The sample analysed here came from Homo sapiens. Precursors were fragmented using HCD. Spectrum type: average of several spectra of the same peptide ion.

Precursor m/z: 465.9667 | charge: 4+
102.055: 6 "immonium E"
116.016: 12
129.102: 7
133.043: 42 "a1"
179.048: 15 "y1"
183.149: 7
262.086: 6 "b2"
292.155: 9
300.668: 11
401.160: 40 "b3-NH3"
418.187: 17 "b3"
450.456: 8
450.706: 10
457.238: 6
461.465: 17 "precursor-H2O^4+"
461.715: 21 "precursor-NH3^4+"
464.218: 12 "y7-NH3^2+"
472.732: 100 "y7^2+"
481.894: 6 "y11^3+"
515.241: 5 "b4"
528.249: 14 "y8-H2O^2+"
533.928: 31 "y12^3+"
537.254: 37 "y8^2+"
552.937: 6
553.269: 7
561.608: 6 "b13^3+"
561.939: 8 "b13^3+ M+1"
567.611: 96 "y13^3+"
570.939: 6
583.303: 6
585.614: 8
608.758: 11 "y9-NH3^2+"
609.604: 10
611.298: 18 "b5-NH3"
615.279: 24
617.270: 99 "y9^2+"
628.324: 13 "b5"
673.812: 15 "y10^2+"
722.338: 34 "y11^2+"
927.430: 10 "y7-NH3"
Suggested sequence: C(+57.02)TRPIC(+57.02)EPC(+57.02)RRPVC(+57.02) - very high
Chemical formula: C73H125N27O22S4
Theoretical neutral mass: 1859.8375 Da
Matched intensity: 83%
Backbone bonds with an ion: 8 of 13
Order not fixed by the main ion series: P8-V13